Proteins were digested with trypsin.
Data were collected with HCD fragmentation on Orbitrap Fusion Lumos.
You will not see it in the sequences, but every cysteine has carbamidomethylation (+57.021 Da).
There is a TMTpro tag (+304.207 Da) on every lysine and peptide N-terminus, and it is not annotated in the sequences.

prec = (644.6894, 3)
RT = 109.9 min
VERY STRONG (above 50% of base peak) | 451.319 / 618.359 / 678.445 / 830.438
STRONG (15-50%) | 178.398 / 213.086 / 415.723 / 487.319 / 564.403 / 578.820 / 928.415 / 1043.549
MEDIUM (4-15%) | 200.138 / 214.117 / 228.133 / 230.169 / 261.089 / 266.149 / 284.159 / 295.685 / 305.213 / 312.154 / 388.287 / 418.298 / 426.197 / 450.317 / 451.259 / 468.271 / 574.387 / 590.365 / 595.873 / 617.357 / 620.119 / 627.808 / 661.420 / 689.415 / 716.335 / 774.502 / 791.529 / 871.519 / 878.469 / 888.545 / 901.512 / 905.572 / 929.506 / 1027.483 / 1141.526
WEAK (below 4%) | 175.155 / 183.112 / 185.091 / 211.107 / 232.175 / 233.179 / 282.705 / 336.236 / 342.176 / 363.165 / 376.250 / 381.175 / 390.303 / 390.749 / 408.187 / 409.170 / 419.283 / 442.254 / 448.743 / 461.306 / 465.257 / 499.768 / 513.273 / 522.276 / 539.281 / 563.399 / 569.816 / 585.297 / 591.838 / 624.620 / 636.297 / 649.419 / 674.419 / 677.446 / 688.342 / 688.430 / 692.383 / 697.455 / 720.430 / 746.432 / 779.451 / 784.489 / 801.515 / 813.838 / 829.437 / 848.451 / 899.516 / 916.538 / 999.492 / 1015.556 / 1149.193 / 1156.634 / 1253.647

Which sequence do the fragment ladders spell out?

Precursor m/z 644.6894 at 3+ works out to 1931.046 Da neutral mass.

y series | from C-terminus | start H2O + H+ (19.018):
y1 451.319: +432.301 = K(+304.21)
y2 564.403: +113.084 = L/I
y3 678.445: +114.042 = N
y4 791.529: +113.084 = L/I
y5 905.572: +114.043 = N
Step from the last y ion to MH+: 1026.48 = a gap (residues unknown)

b ladder, starting at 1.007 for a proton, read from the N-terminus:
b1 418.298: +417.291 = L/I with the terminal +304.21
b2 585.297: +166.999 = S(+79.97)
b3 716.335: +131.038 = M
b5 928.415: +212.080 = possibly D + P
b6 1027.483: +99.068 = V
b7 1141.526: +114.043 = N

Combined: LS[Phospho]M[gap 212.080]VNLNLK. These steps give only the mass of each gap. Each L may be isoleucine.

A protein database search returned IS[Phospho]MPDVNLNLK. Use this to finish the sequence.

212.080: PD, 212.080 by calculation
Whole peptide: calculated 1931.045 Da, measured 1931.046.

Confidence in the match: 99%
Labelled peaks: int(PD-CO) (185.091), int(NL-CO) (200.138), int(PD) (213.086), int(VN) (214.117), int(NL) (228.133), y2^2 (282.705), intact tag (305.213), int(PDV) (312.154), int(NLN) (342.176), a1 (390.303), b1 (418.298), int(PDVN) (426.197), y1 (451.319), b2-H3PO4 (487.319), int(PDVNL) (539.281), y2 (564.403), b2 (585.297), b3-H3PO4 (618.359), y3-NH3 (661.420), y3 (678.445), a3 (688.342), b3 (716.335), y4-NH3 (774.502), y4 (791.529), b5-H3PO4 (830.438), y5-NH3 (888.545), y5 (905.572), b5 (928.415), b6-H3PO4 (929.506), a6 (999.492), b6 (1027.483), b7-H3PO4 (1043.549), b7 (1141.526), b8-H3PO4 (1156.634)